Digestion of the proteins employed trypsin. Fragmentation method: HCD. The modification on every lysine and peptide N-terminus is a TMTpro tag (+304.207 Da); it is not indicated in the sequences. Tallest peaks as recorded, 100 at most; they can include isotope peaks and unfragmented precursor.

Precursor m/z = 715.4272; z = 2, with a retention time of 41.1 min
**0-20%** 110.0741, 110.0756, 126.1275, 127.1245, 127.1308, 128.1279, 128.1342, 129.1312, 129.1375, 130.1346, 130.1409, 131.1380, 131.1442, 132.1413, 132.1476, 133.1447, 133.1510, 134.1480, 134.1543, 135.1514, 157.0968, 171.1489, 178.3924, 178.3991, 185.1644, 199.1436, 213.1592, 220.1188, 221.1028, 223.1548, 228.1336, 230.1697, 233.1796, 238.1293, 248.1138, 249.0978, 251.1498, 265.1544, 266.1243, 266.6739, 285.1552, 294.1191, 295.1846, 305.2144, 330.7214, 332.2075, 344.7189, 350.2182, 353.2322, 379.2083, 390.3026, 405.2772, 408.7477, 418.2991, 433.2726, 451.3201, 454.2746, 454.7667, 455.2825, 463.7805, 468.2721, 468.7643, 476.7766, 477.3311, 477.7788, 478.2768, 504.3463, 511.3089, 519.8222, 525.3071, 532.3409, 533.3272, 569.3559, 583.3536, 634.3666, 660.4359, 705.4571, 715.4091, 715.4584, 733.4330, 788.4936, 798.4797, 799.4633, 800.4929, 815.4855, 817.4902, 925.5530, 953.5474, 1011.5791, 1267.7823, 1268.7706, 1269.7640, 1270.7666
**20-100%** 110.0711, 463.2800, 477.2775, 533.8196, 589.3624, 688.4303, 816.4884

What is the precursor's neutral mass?
Mass (neutral) 1428.840 Da, computed as (m/z − 1.00728) × 2.

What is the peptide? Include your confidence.
1. QVGVQHIVVF: secure

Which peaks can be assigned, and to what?
- imm. H, 110.0711
- reporter, 126.1275
- reporter, 127.1245
- reporter, 127.1308
- reporter, 128.1279
- reporter, 128.1342
- reporter, 129.1312
- reporter, 129.1375
- reporter, 130.1346
- reporter, 130.1409
- reporter, 131.1380
- reporter, 131.1442
- reporter, 132.1413
- reporter, 132.1476
- reporter, 133.1447
- reporter, 133.1510
- reporter, 134.1480
- reporter, 134.1543
- reporter, 135.1514
- internal-VG, 157.0968
- internal-VV-CO, 171.1489
- internal-IV-CO, 185.1644
- internal-VV, 199.1436
- internal-IV, 213.1592
- internal-HI-CO, 223.1548
- internal-VQ, 228.1336
- internal-QH-CO, 238.1293
- internal-HI, 251.1498
- y2, 265.1544
- internal-QH, 266.1243
- internal-GVQ, 285.1552
- cleaved tag, 305.2144
- internal-HIV, 350.2182
- internal-QHI, 379.2083
- a1, 405.2772
- b1, 433.2726
- b6-H2O++, 468.2721
- b6-NH3++, 468.7643
- b6++, 477.2775
- b6++ M+1, 477.7788
- internal-VQHI, 478.2768
- a2, 504.3463
- b7-NH3++, 525.3071
- b2, 532.3409
- b7++, 533.8196
- b8++, 583.3536
- b3, 589.3624
- a4, 660.4359
- b4, 688.4303
- a5, 788.4936
- b5-H2O, 798.4797
- b5-NH3, 799.4633
- b5, 816.4884
- b5 M+1, 817.4902
- a6, 925.5530
- b6, 953.5474